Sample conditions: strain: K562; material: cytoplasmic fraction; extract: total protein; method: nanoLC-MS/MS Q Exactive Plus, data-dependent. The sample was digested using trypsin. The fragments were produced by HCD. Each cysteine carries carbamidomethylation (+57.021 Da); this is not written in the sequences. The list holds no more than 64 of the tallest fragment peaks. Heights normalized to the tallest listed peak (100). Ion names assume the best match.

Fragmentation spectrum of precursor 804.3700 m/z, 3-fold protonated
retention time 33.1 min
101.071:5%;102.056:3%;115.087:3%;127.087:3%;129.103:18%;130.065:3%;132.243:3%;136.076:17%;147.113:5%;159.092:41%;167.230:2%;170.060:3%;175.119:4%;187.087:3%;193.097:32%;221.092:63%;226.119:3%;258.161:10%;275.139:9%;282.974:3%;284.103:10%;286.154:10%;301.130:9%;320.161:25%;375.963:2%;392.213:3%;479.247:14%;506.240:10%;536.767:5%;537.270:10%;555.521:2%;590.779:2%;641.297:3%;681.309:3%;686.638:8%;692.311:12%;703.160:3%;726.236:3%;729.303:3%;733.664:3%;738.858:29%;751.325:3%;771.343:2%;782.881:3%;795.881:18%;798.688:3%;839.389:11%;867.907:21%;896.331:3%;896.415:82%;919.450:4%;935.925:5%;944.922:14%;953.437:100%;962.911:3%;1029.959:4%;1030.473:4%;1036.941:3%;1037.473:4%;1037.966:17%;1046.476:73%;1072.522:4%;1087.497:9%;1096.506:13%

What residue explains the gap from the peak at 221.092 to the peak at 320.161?
The peaks are 99.069 apart, matching valine (V) with residue mass 99.068.

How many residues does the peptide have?
Residues: 23.

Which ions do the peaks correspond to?
147.113 y1+ +K, 392.213 y4+ +SSA, 479.247 y5+ +S, 681.309 y7+ +SD, 590.779 y11++, 738.858 y14++ +PQA, 795.881 y15++ +N, 839.389 y16++ +S, 867.907 y17++ +G, 896.415 y18++ +G, 953.437 y19++ +N, 1046.476 y20++ +W, 221.092 b2+ +GY, 320.161 b3+ +V, 506.240 b4+ +W, 129.103 y1-H2O+, 944.922 y19-NH3++, 1037.473 y20-H2O++, 1037.966 y20-NH3++, 1087.497 y21-NH3++, 193.097 a2+, 798.688 p-NH3+++, 226.119 PQ internal, 258.161 VW-CO internal, 286.154 VW internal, 301.130 WN internal, 101.071 Imm-Q, 136.076 Imm-Y, 159.092 Imm-W

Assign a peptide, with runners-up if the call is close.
{"GYVWNGGSNPQANRQTSDSSSAK": "near certain, 99%"}

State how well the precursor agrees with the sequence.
-0.7 ppm, based on a calculated m/z of 804.3705.

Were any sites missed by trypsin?
1 skipped, after R14.